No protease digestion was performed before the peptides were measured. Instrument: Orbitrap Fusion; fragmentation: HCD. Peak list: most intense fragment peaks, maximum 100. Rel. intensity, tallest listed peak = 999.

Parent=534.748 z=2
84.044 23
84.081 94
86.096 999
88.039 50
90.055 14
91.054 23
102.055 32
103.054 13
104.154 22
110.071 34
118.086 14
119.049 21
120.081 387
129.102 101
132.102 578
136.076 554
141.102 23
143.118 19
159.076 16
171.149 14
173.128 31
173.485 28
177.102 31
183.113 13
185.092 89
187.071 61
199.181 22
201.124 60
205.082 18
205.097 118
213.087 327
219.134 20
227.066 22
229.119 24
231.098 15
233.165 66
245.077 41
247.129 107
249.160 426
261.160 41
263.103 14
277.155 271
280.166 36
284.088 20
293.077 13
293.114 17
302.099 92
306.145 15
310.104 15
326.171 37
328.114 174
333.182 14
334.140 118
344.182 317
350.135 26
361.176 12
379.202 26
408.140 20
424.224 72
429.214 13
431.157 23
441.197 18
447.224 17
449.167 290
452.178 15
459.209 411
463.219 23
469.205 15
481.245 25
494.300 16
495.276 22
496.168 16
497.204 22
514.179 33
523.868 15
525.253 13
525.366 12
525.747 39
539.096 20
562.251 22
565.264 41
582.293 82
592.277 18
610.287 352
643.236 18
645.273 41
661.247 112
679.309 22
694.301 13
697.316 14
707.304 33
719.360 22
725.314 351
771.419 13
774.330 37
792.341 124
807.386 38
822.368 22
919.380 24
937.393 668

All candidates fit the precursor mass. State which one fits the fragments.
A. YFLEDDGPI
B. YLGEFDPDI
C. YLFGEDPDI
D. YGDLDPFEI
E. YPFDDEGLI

Option C, YLFGEDPDI.

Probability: 99%
Matched peaks: 84.044 [imm. E-H2O]; 86.096 [imm. L/I]; 88.039 [imm. D]; 102.055 [imm. E]; 120.081 [imm. F]; 132.102 [y1]; 136.076 [imm. Y]; 159.076 [int. GE-CO]; 177.102 [int. FG-CO]; 185.092 [int. DP-CO]; 187.071 [int. GE]; 205.097 [int. FG]; 213.087 [int. DP]; 227.066 [int. ED-H2O]; 229.119 [y2-H2O]; 233.165 [int. LF-CO]; 245.077 [int. ED]; 247.129 [y2]; 249.160 [a2]; 261.160 [int. LF]; 277.155 [b2]; 284.088 [int. GED-H2O]; 302.099 [int. GED]; 326.171 [y3-H2O]; 328.114 [int. DPD]; 334.140 [int. FGE]; 344.182 [y3]; 424.224 [b3]; 441.197 [y4-H2O]; 447.224 [int. LFGE]; 449.167 [int. FGED]; 459.209 [y4]; 481.245 [b4]; 525.747 [precursor-H2O++]; 582.293 [a5]; 592.277 [b5-H2O]; 610.287 [b5]; 645.273 [y6]; 697.316 [a6]; 707.304 [b6-H2O]; 725.314 [b6]; 774.330 [y7-H2O]; 792.341 [y7]; 822.368 [b7]; 919.380 [b8-H2O]; 937.393 [b8]